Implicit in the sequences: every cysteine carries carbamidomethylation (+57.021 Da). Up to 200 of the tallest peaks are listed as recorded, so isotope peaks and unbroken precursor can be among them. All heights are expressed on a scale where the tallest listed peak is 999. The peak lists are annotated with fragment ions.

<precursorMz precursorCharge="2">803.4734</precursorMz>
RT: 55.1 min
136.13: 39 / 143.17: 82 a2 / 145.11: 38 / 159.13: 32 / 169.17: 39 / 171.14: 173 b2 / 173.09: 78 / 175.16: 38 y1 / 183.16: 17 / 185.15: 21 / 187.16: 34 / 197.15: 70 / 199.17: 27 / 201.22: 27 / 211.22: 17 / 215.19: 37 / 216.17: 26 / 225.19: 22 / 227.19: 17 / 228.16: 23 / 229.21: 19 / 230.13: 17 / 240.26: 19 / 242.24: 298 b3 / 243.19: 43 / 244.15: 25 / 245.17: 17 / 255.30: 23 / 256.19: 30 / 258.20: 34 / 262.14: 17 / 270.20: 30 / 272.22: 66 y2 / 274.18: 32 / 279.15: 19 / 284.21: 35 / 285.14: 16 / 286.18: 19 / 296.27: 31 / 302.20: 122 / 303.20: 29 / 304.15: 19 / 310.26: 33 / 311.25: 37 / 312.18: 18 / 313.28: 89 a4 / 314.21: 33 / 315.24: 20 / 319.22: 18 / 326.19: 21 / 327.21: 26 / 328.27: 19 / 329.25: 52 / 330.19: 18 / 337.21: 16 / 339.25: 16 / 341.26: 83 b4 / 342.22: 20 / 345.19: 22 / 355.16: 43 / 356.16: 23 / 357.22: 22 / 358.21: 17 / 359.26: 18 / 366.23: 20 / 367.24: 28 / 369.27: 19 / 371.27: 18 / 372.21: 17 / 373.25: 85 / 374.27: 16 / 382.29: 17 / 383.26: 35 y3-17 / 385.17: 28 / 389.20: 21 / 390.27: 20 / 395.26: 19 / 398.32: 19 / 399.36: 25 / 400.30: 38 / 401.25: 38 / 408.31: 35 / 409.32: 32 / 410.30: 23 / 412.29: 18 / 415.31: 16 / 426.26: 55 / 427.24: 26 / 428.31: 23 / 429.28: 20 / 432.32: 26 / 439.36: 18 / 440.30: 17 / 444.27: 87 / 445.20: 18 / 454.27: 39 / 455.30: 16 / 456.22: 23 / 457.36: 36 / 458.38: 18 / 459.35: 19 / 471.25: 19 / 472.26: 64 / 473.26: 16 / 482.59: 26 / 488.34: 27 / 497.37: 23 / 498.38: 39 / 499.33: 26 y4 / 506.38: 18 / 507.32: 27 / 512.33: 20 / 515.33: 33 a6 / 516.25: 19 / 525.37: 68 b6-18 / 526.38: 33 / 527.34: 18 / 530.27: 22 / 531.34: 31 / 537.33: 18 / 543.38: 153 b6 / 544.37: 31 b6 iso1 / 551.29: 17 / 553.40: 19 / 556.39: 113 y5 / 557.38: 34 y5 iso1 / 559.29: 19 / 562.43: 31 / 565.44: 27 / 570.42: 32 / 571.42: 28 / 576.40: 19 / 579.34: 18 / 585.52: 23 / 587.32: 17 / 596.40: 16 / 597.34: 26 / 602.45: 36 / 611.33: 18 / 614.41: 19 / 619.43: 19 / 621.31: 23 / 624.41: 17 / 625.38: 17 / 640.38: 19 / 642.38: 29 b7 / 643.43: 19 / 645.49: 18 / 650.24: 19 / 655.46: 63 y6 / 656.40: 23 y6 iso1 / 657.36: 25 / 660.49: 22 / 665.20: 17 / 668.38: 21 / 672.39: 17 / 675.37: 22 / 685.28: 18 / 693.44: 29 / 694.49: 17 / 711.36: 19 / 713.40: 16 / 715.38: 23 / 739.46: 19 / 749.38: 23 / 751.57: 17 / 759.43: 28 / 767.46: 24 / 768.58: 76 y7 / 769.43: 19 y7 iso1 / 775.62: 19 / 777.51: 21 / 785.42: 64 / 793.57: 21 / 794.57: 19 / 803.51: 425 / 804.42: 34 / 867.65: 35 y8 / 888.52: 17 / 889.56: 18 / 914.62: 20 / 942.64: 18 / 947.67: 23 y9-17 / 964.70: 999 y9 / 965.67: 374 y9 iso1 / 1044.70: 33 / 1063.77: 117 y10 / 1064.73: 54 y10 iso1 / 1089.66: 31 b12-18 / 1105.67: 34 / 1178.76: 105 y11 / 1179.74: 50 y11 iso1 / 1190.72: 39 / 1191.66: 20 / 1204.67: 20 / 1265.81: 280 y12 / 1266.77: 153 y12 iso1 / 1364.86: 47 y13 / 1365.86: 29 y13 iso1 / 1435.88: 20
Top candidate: VAAVSDVPVLVGVQPR
Estimated confidence: confident
Runners-up: none found
Modified residues: none; Formula: C72H124N20O21; Theoretical neutral mass: 1604.9250 Da; Precursor error: +4.5 ppm; Cleavages seen: 13 of 15; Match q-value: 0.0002; Order not shown by the fragments: V1-A2, V13-Q14

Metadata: Species sampled: Trypanosoma brucei. Sample conditions: strain: procyclic form 29-13; material: mitochondrial extract; extract: streptavidin pulldown of biotinylated proteins; genotype: RESC8-TurboID, RESC14 RNAi. Proteins were subjected to digestion with trypsin. These are HCD spectra acquired on Orbitrap Fusion Lumos. Expect fragment mass errors of up to 0.5 m/z.